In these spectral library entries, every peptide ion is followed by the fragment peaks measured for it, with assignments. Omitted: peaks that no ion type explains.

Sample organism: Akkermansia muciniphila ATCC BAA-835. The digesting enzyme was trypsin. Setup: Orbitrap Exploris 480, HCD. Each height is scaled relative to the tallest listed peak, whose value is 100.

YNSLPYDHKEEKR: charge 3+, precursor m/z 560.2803
110.071	4 imm. H
136.076	57 imm. Y
173.128	6 SL-CO internal
175.119	11 y1
201.123	2 SL internal
202.082	3 NS internal
233.128	4 PY-CO internal
250.118	3 a2
261.087	7 b2-NH3
261.124	2 PY internal
278.113	14 b2
297.156	3 NSL-H2O internal
303.214	10 y2
315.165	2 NSL internal
347.135	9 b3-H2O
348.117	3 b3-NH3
365.145	7 b3
376.150	9 PYD internal
413.731	10 y6²⁺
432.260	3 y3
471.245	5 y7²⁺
513.210	1 PYDH internal
543.773	2 y8-H2O²⁺
552.776	7 y8²⁺
592.297	11 y9-H2O²⁺
601.302	100 y9²⁺
641.305	3 PYDHK internal
648.840	2 y10-H2O²⁺
657.843	9 y10²⁺
689.396	8 y5
692.352	3 y11-H2O²⁺
701.360	19 y11²⁺
749.374	3 y12-H2O²⁺
749.868	7 y12-NH3²⁺
758.382	11 y12²⁺
826.454	14 y6
941.480	9 y7
1104.544	5 y8
1201.595	15 y9
Assignment confidence: 99%